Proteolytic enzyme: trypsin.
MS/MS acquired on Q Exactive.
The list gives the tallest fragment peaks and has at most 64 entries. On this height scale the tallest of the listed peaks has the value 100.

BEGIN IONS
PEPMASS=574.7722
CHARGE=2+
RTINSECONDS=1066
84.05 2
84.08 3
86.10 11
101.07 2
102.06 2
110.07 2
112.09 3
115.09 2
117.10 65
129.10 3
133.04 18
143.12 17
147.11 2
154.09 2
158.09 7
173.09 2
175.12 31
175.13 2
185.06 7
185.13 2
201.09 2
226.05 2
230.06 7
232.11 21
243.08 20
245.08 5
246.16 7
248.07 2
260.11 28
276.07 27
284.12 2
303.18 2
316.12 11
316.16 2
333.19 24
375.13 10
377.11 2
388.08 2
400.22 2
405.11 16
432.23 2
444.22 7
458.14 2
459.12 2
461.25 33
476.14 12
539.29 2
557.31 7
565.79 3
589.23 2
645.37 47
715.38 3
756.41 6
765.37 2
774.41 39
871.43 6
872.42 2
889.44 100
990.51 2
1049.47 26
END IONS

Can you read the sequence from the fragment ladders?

The neutral mass of the precursor (m/z 574.7722, 2+) is 1147.530 Da.

y ions read from the C-terminal end; the starting point is water plus a proton (19.018):
y1 175.12: +156.10 = R
y2 246.16: +71.04 = A
y3 333.19: +87.03 = S
y4 461.25: +128.06 = Q
y6 645.37: +184.12 = a gap that could be A + L/I
y7 774.41: +129.04 = E
y8 889.44: +115.03 = D
y9 1049.47: +160.03 = C(+57.02)
Mass difference, last y ion to MH+: 99.07 = V

Start at 1.007 (a proton) and follow the b series from the N-terminus:
b2 260.11: +259.10 = a gap that could be C(+57.02) + V, or M + Q
b3 375.13: +115.02 = D

Putting the steps together: VC[Carbamidomethyl]DE[184.12]QSAR. This is not a full sequence.

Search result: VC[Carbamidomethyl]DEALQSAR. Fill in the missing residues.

The gap of 184.12 is AL, calculated 184.121.
Peptide mass: 1147.529 Da (calculated).

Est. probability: 99%
Annotated peaks: 84.05: immonium E-H2O | 86.10: immonium L/I | 101.07: immonium Q | 102.06: immonium E | 112.09: immonium R-NH3 | 133.04: immonium C(cam) | 158.09: y1-NH3 | 173.09: internal EA-CO | 175.12: y1 | 185.13: internal AL | 201.09: internal EA | 232.11: a2 | 245.08: internal DE | 246.16: y2 | 248.07: internal C[Carbamidomethyl]D-CO | 260.11: b2 | 276.07: internal C[Carbamidomethyl]D | 316.12: internal DEA | 316.16: y3-NH3 | 333.19: y3 | 375.13: b3 | 400.22: internal ALQS | 405.11: internal C[Carbamidomethyl]DE | 444.22: y4-NH3 | 461.25: y4 | 557.31: y5-NH3 | 645.37: y6 | 774.41: y7 | 871.43: y8-H2O | 872.42: y8-NH3 | 889.44: y8 | 1049.47: y9